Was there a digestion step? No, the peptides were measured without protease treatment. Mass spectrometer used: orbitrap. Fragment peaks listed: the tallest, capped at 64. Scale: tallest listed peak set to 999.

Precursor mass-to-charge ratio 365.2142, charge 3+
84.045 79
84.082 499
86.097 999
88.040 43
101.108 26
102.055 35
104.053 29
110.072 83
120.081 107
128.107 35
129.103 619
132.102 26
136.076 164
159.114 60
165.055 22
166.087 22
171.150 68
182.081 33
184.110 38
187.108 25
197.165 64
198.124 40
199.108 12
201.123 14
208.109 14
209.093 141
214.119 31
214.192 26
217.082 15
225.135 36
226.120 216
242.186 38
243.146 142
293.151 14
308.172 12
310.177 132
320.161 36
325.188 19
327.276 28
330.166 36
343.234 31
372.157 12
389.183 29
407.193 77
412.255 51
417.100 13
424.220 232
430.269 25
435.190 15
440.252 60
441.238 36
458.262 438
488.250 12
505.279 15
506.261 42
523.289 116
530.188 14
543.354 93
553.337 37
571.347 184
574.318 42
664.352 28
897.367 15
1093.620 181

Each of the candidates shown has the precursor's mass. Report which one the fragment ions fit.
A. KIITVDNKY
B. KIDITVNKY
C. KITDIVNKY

The answer is C, KITDIVNKY.

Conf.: very strong
Peaks accounted for: 84.082 K-NH3 immonium, 86.097 L/I immonium, 88.040 D immonium, 101.108 a1, 136.076 Y immonium, 182.081 y1, 214.119 internal VN, 214.192 a2, 217.082 internal TD, 242.186 b2, 243.146 internal NK, 293.151 y2-NH3, 310.177 y2, 330.166 internal ITD, 343.234 b3, 407.193 y3-NH3, 424.220 y3, 430.269 a4, 440.252 b4-H2O, 441.238 b4-NH3, 458.262 b4, 505.279 y4-H2O, 506.261 y4-NH3, 523.289 y4, 543.354 a5, 553.337 b5-H2O, 571.347 b5